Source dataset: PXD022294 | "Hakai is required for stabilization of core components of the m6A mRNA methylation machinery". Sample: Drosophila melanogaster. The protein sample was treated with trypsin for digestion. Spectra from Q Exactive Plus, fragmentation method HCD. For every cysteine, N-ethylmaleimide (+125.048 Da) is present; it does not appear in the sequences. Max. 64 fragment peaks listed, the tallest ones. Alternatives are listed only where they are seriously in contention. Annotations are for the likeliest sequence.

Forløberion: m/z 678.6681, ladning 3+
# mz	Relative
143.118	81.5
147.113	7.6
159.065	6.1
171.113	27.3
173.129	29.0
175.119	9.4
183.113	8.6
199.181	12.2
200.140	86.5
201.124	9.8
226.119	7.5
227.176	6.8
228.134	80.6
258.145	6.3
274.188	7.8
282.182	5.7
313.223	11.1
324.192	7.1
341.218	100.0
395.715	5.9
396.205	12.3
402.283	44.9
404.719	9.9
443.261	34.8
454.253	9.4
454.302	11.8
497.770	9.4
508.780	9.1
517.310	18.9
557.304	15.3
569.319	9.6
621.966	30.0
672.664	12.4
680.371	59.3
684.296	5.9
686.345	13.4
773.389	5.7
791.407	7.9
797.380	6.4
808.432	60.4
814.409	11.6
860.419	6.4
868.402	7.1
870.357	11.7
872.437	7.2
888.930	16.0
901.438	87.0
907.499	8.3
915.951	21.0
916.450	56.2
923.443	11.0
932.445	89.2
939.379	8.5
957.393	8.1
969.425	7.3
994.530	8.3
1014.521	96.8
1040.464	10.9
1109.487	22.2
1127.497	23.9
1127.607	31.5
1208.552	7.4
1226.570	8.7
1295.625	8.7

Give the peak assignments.
147.113  y1
402.283  y3
517.310  y4
680.371  y5
808.432  y6
404.719  y6^2+
907.499  y7
454.253  y7^2+
994.530  y8
497.770  y8^2+
1295.625  y11
773.389  y13^2+
860.419  y15^2+
888.930  y16^2+
932.445  y17^2+
621.966  y17^3+
171.113  b2
258.145  b3
969.425  b10
1040.464  b11
1127.497  b12
1226.570  b13
791.407  y6-17
395.715  y6-18^2+
396.205  y6-17^2+
923.443  y17-18^2+
1109.487  b12-18
1208.552  b13-18
143.118  a2
672.664  prec-18^3+
173.129  int. IS-28
183.113  int. IS-18
201.124  int. IS

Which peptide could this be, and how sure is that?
{"GISGSSHLDDASVQYDVRK": "99%"}
Apparently also in the isolation window: NLIISQENPQAK, 2+, precursor 677.87. Ions: b2 228.134, b3 341.218, y4 443.261, b4 454.302, y5 557.304, y6 686.345, y7 814.409, y8 901.438, y9 1014.521, y10 1127.607